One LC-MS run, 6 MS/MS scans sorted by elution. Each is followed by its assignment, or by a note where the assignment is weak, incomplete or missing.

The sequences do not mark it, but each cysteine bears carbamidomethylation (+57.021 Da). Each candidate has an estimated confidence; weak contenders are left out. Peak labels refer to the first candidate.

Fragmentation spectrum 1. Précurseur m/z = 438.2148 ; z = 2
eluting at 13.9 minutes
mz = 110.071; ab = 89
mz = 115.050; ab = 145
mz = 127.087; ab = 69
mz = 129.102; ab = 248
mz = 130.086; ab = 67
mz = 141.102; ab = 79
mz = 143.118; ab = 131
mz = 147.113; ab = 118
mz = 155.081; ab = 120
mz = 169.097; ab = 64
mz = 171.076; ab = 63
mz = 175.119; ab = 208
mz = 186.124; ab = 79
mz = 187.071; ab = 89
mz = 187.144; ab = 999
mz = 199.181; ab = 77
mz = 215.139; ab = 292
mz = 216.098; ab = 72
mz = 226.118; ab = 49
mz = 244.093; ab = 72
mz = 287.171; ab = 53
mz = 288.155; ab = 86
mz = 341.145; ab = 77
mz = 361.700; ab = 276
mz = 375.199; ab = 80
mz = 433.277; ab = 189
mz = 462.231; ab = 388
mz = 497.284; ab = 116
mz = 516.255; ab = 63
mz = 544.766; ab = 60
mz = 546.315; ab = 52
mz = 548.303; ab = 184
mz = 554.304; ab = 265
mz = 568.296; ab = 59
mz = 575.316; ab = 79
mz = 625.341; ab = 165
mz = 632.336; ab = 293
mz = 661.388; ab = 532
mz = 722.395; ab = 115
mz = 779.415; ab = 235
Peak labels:
- 175.119: y1 +R
- 375.199: y3 +AE
- 462.231: y4 +S
- 575.316: y5 +L
- 632.336: y6 +G
- 115.050: b2 +GG
- 244.093: b3 +E
- 216.098: a3
First choice: GGEGLSAER
Confidence: very strong, 99%
Modified residues: none; Bonds covered: 6 of 8; Order taken from the database: A7-E8

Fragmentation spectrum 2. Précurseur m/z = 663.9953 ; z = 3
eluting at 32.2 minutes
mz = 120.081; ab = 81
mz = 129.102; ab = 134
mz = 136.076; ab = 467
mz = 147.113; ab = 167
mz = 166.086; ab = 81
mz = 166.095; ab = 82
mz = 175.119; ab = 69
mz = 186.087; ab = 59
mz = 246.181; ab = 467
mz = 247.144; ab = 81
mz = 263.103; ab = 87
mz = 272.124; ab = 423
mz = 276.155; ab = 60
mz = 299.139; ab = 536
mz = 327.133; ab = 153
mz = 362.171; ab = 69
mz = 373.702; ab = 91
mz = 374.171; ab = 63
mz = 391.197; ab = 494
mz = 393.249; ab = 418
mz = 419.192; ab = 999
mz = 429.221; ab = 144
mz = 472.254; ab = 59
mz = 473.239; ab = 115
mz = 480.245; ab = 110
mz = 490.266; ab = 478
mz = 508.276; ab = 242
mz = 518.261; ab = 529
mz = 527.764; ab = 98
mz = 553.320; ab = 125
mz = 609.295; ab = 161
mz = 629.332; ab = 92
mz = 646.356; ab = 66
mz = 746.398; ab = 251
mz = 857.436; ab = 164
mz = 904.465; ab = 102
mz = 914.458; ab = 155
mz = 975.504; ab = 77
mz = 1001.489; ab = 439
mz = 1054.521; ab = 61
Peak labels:
- 175.119: y1 +R
- 746.398: y5
- 373.702: y5++
- 904.465: y7 +SA
- 975.504: y8 +A
First choice: LAEGQESSNVASAPMTK[GG]R
Confidence: weak, 60%

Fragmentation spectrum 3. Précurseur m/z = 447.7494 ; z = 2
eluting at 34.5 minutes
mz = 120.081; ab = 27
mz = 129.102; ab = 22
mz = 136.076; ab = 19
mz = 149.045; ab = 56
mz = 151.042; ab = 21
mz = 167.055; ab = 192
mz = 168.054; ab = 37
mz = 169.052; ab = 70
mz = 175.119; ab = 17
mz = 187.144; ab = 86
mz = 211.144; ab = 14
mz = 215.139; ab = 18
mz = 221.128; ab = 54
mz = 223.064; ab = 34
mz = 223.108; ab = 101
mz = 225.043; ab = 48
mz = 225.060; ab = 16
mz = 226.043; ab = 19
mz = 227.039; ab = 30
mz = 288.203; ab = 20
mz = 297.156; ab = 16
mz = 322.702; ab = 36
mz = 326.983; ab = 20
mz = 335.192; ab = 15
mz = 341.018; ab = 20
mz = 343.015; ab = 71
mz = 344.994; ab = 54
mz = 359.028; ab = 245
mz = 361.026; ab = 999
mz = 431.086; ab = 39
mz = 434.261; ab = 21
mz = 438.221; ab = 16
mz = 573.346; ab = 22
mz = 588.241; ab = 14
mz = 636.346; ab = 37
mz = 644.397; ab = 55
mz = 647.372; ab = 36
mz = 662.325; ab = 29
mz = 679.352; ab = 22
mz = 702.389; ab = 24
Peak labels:
- 335.192: y3 +STK
- 434.261: y4 +V
- 644.397: y6 +PL
- 322.702: y6++
- 129.102: y1-H2O
- 223.108: a2
- 136.076: Y immonium
First choice: SYPLVSTK
Confidence: strong, 90%
Modified residues: none; Bonds covered: 3 of 7; Order taken from the database: S1-Y2, P3-L4, S6-K8

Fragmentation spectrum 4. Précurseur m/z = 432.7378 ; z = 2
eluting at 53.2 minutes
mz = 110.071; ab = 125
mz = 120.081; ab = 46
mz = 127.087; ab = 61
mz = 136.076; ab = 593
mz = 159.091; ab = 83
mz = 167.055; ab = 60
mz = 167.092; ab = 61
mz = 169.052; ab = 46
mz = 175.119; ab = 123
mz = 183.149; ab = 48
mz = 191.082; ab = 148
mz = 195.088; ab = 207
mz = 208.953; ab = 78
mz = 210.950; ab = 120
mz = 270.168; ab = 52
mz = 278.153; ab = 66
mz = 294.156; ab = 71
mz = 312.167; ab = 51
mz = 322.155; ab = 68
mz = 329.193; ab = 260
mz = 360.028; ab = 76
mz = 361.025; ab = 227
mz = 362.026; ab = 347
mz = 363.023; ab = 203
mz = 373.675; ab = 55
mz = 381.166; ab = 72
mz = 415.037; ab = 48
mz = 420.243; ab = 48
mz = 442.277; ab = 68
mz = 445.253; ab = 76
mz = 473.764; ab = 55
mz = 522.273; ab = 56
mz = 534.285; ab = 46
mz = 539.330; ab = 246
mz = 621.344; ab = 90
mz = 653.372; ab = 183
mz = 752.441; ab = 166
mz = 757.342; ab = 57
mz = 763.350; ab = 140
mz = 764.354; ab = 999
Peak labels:
- 278.153: y2 +MK
- 522.273: y4 +LM
- 621.344: y5 +V
First choice: SGVVLMMK
Confidence: moderate, 80%

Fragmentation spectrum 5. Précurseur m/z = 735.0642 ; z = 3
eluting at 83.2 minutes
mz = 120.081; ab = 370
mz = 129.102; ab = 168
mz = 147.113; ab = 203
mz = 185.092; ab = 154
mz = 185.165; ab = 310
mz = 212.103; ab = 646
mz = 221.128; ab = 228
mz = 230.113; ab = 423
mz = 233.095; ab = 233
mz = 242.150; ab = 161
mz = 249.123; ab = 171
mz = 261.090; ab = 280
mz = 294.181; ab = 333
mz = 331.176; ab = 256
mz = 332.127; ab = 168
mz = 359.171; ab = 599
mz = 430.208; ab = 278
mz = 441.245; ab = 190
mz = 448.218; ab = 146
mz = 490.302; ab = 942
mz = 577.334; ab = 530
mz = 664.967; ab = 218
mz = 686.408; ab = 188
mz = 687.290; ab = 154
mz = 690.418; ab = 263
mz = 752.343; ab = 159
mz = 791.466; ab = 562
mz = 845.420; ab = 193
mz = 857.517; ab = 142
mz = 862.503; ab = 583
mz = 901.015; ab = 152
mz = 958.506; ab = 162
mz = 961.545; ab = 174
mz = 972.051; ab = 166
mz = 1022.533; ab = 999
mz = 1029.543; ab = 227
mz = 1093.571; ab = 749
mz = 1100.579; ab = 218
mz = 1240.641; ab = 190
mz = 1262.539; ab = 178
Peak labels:
- 147.113: y1 +K
- 294.181: y2 +F
- 961.545: y7
- 901.015: y15++
- 972.051: y17++ +AA
- 261.090: b2 +ME
- 332.127: b3 +A
- 129.102: y1-H2O
- 233.095: a2
- 120.081: F immonium
First choice: MEAAGLIEEVAKPK[GG]QISFK
Confidence: strong, 90%
Modified residues: a diglycine remnant of ubiquitin on K14; Bonds covered: 6 of 18; Order taken from the database: M1-E2, G5-K12, P13-S17

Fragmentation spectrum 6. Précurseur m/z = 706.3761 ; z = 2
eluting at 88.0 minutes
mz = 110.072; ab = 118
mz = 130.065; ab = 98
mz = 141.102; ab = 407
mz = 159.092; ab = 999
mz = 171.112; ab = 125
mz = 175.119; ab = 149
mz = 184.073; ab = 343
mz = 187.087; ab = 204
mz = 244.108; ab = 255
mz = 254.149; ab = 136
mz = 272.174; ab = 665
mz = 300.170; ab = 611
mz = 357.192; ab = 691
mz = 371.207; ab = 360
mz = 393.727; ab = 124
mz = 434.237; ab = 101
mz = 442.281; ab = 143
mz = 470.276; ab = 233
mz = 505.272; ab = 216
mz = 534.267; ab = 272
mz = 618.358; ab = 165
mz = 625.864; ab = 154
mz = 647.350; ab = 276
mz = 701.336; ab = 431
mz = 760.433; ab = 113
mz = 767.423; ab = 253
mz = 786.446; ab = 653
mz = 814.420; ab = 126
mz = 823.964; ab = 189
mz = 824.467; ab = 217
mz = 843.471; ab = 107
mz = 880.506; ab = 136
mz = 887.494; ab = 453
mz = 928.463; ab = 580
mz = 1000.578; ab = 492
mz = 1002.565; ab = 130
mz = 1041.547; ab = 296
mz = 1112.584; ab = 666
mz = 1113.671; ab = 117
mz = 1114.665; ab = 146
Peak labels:
- 175.119: y1 +R
- 272.174: y2 +P
- 701.336: y5 +WNE
- 814.420: y6 +I
- 928.463: y7 +N
- 1041.547: y8 +I
- 1112.584: y9 +A
- 300.170: b2 +LW
- 371.207: b3 +A
- 159.092: W immonium
First choice: LWAINIWNEPR
Confidence: very strong, 99%
Modified residues: none; Bonds covered: 7 of 10; Order taken from the database: L1-W2, W7-E9

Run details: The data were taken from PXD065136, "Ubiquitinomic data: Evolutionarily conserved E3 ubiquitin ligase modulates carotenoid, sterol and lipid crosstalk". Sample from Phaffia rhodozyma. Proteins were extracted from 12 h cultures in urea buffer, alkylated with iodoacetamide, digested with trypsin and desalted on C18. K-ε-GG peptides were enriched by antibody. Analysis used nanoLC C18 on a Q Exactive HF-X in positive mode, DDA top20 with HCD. The sample: strain: CBS 6938; material: cells; time: 12 h culture; extract: K-ε-GG ubiquitin remnant peptide enrichment. The protease here was trypsin. MS2 spectra: HCD, acquired on Q Exactive HF-X.